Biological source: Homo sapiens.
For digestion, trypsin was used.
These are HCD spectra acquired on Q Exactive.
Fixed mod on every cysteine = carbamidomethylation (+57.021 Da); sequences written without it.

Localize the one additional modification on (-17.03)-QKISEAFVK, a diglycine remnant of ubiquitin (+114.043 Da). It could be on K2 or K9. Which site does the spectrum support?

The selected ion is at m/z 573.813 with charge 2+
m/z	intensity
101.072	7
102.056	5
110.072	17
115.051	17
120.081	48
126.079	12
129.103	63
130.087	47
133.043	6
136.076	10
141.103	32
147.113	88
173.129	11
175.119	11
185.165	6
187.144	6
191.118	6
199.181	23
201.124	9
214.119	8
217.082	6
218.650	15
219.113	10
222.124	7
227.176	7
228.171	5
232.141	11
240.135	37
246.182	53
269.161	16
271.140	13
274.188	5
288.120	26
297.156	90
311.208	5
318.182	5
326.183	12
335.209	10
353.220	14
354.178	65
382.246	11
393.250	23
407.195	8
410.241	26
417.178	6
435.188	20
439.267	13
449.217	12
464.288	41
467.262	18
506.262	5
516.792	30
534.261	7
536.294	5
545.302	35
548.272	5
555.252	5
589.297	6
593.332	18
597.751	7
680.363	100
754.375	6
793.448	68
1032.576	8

Localization to K2 is in line with y1 at 147.113, y6 at 680.363 and y7 at 793.448; localization to K9 is not. The modification is on K2: (-17.03)-QK(+114.04)ISEAFVK.

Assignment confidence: 99%
Ions assigned: y1 at 147.113 | y2 at 246.182 | y3 at 393.250 | y4 at 464.288 | y5 at 593.332 | y6 at 680.363 | y7 at 793.448 | b2 at 354.178 | b3 at 467.262 | b6 at 754.375 | y1-H2O at 129.103 | y1-NH3 at 130.087 | y2-H2O at 228.171 | a2 at 326.183 | a3 at 439.267 | int IS-CO at 173.129 | int AF-CO at 191.118 | int IS at 201.124 | int SE at 217.082 | int AF at 219.113 | int SEA at 288.120 | int AFV at 318.182 | int SEAF at 435.188 | Imm-Q at 101.072 | Imm-E at 102.056 | Imm-F at 120.081